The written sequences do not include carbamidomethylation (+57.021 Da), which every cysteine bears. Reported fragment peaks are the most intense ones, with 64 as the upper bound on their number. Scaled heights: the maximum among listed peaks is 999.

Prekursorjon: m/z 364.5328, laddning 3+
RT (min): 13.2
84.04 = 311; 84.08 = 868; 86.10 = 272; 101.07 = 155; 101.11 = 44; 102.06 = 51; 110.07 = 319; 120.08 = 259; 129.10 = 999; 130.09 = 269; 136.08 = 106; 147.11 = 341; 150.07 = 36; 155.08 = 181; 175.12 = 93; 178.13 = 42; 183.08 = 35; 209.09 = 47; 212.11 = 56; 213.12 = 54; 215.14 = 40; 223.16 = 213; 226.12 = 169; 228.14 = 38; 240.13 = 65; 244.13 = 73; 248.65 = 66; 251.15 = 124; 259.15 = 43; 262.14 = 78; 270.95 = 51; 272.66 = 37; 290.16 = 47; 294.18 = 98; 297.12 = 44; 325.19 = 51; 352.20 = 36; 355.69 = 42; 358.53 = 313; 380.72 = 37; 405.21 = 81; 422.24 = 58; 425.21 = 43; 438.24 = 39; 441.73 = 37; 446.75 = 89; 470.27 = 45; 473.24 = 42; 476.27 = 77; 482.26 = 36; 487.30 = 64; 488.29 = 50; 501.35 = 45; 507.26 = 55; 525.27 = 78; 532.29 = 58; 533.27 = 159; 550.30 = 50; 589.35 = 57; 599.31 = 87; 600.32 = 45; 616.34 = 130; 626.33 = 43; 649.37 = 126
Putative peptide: QADKVQQFK
Match confidence: 0.99
PTMs: none | Chemical formula: C48H78N14O15 | Error: -0.5 ppm | Explained intensity: 60% | Bond coverage: 7 of 8 | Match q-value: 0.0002 | Protein match: Phosphorylase b kinase regulatory subunit beta (Phkb, Q7TSH2) | Taxon: Mus musculus | Precursor neutral mass: 1090.577 Da | Residues the ladder does not order: D3-K4
What each peak is: 84.04 (Imm-Q-NH3), 84.08 (Imm-K-NH3), 101.07 (a1), 101.11 (Imm-K), 120.08 (Imm-F), 129.10 (y1-H2O), 130.09 (y1-NH3), 147.11 (y1), 183.08 (b2-NH3), 294.18 (y2), 297.12 (b3-H2O), 325.19 (y5²⁺), 358.53 (precursor-H2O³⁺), 380.72 (y6-NH3²⁺), 405.21 (y3-NH3), 422.24 (y3), 425.21 (b4-H2O), 438.24 (y7-NH3²⁺), 446.75 (y7²⁺), 473.24 (b8²⁺), 482.26 (y8²⁺), 525.27 (b5-NH3), 532.29 (y4-H2O), 533.27 (y4-NH3), 550.30 (y4), 649.37 (y5)

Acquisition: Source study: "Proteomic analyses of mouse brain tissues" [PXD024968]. Sampled organism(s): Mus musculus. The study examines brain proteome changes in a creatine transporter (Slc6a8) knockout mouse model of creatine transporter deficiency and the effect of intranasal dodecyl creatine ester treatment. Label-free proteomics was done on cortex, hippocampus, cerebellum, brain stem and muscle from wild-type, vehicle-treated knockout and treated knockout mice (8 per group). This run set holds vehicle-treated knockout and wild-type mice. Proteolytic enzyme: trypsin. The measurements used Q Exactive HF as the mass spectrometer and HCD for fragmentation.